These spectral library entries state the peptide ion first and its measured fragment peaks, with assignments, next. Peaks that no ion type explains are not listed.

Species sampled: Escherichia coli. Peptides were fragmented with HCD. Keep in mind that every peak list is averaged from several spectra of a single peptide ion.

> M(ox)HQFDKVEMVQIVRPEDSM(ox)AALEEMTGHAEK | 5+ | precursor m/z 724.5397
129.102[100%] "y1-H2O"
773.359[82%] "y7"
902.404[74%] "b7"
642.318[66%] "y6"
1031.443[66%] "b8"
201.123[62%] "internal VE-CO"
802.043[58%] "b20+++"
147.113[56%] "y1"
120.081[51%] "imm F"
631.298[50%] "b10++"
778.360[50%] "b19+++"
110.072[47%] "imm H"
102.055[45%] "imm E"
729.348[44%] "b18+++"
1220.588[44%] "y22-NH3++"
879.449[41%] "b14++"
1144.531[41%] "y10"
695.322[41%] "b11++"
242.150[41%] "internal QI"
229.118[40%] "internal VE"
541.273[39%] "y5"
215.139[31%] "internal LE-CO"
285.100[29%] "b2"
243.134[28%] "internal LE"
185.128[28%] "internal AL"
130.086[27%] "y1-NH3"
101.071[25%] "imm Q"
516.232[25%] "b8++"
451.709[24%] "b7++"
572.771[24%] "y10++"
967.469[24%] "b8-CH4SO"
752.366[24%] "b12++ 13C"
507.224[22%] "b8-H2O++"
442.702[22%] "b7-H2O++"
104.053[22%] "imm M"
751.862[21%] "b12++"
Estimated probability: 0.90
Also possible: MHQFDKVEM(ox)VQIVRPEDSM(ox)AALEEMTGHAEK (0.05)

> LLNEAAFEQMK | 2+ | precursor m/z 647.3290
199.180[100%] "a2"
1067.482[37%] "y9"
227.175[36%] "b2"
824.396[35%] "y7"
753.359[35%] "y6"
244.093[27%] "internal NE"
682.322[26%] "y5"
120.081[26%] "imm F"
315.130[18%] "internal NEA"
129.102[17%] "y1-H2O"
535.254[17%] "y4"
147.113[15%] "y1"
406.211[15%] "y3"
216.098[14%] "internal NE-CO"
953.438[14%] "y8"
228.134[12%] "internal LN"
389.184[11%] "y3-NH3"
226.082[11%] "internal NE-H2O"
341.218[11%] "b3"
278.153[11%] "y2"
388.201[9%] "y3-H2O"
405.177[9%] "internal FEQ"
386.167[8%] "internal NEAA"
130.086[8%] "y1-NH3"
277.118[7%] "internal FE"
101.071[6%] "imm Q"
102.055[6%] "imm E"
1050.454[6%] "y9-NH3"
357.177[5%] "internal LNE"
104.053[5%] "imm M"
517.244[5%] "y4-H2O"
258.108[5%] "internal EQ"
297.119[4%] "internal NEA-H2O"
1180.566[4%] "y10"
476.214[3%] "internal AFEQ"
200.139[3%] "internal LN-CO"
935.428[3%] "y8-H2O"
240.097[3%] "internal EQ-H2O"
219.113[3%] "internal AF"
428.214[3%] "internal LNEA"
470.261[3%] "b4"
Estimated probability: 0.99

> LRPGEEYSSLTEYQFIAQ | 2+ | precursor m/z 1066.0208
218.114[100%] "y2"
147.077[84%] "y1"
253.166[75%] "b2-NH3"
1362.658[71%] "b12"
827.391[67%] "b14++"
136.076[66%] "imm Y"
900.924[64%] "b15++"
292.129[61%] "internal YQ"
270.192[59%] "b2"
1132.564[47%] "b10"
672.825[47%] "b12-H2O++"
120.081[39%] "imm F"
681.832[39%] "b12++"
763.362[38%] "b13++"
130.050[38%] "y1-NH3"
1525.715[32%] "b13"
1653.772[28%] "b14"
1233.607[27%] "b11"
233.165[24%] "internal FI-CO"
439.198[21%] "internal YQF"
261.160[20%] "internal FI"
608.305[19%] "b11-H2O++"
201.088[19%] "y2-NH3"
1019.480[18%] "b9"
617.305[18%] "b11++"
276.135[17%] "internal QF"
845.406[17%] "b7"
413.167[16%] "internal PGEE"
892.423[16%] "b15-NH3++"
818.391[15%] "b14-H2O++"
403.161[15%] "internal EYQ-H2O"
932.451[15%] "b8"
231.095[14%] "internal TE"
1104.565[14%] "a10"
1772.840[14%] "a15"
1625.764[14%] "a14"
1001.471[13%] "b9-H2O"
331.198[13%] "y3"
754.358[13%] "b13-H2O++"
891.923[13%] "b15-H2O++"
1800.838[13%] "b15"
332.197[12%] "internal FIA"
421.174[12%] "internal EYQ"
522.220[11%] "internal TEYQ"
1215.606[11%] "b11-H2O"
553.303[11%] "b5"
284.124[10%] "internal PGE"
1913.937[10%] "b16"
1885.937[10%] "a16"
1334.664[10%] "a12"
478.268[10%] "y4"
557.784[10%] "b10-H2O++"
Estimated probability: 0.99

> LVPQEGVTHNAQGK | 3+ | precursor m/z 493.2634
185.165[100%] "a2"
226.119[59%] "internal PQ"
129.103[41%] "y1-H2O"
517.273[34%] "y5"
576.278[28%] "y11-NH3++"
204.134[27%] "y2"
755.380[24%] "y7"
130.087[22%] "y1-NH3"
422.545[22%] "y12+++"
654.334[21%] "y6"
147.113[20%] "y1"
1040.515[20%] "y10"
213.160[19%] "b2"
198.124[17%] "internal PQ-CO"
911.473[17%] "y9"
355.160[17%] "internal PQE"
511.753[14%] "y10-H2O++"
575.780[14%] "y11-H2O++"
403.228[14%] "y4"
315.167[12%] "y3-NH3"
633.314[10%] "y12++"
327.668[10%] "y6++"
186.123[9%] "y2-H2O"
332.194[8%] "y3"
378.191[8%] "y7++"
412.181[8%] "internal PQEG"
456.237[8%] "y9++"
912.461[8%] "y9 13C"
520.760[7%] "y10++"
1022.500[7%] "y10-H2O"
637.308[7%] "y6-NH3"
239.114[7%] "internal TH"
258.109[6%] "internal QE"
314.183[6%] "y3-H2O"
159.077[6%] "internal EG-CO"
187.071[6%] "internal EG"
230.114[6%] "internal QE-CO"
1151.554[5%] "y11-NH3"
500.247[5%] "y5-NH3"
252.109[5%] "internal HN"
584.788[5%] "y11++"
353.157[5%] "internal THN"
424.192[5%] "internal THNA"
Estimated probability: 0.99

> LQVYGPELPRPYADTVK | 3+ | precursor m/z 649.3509
242.150[100%] "b2"
201.123[76%] "internal TV"
803.415[54%] "y14++"
136.076[46%] "imm Y"
721.884[46%] "y13++"
147.113[45%] "y1"
173.129[45%] "internal TV-CO"
852.950[39%] "y15++"
129.102[35%] "y1-H2O"
225.123[28%] "b2-NH3"
130.086[22%] "y1-NH3"
1046.561[18%] "y9"
693.374[17%] "y12++"
347.228[17%] "y3"
235.144[15%] "internal VY-CO"
341.218[14%] "b3"
246.181[13%] "y2"
200.139[12%] "internal QV-CO"
227.102[11%] "internal PE"
284.124[10%] "internal GPE"
228.134[9%] "internal QV"
908.468[8%] "y16-NH3++"
1442.758[8%] "y13"
183.113[7%] "internal TV-H2O"
101.071[7%] "imm Q"
155.081[6%] "internal GP"
580.330[6%] "y10++"
214.154[6%] "a2"
263.139[5%] "internal VY"
Estimated probability: 0.99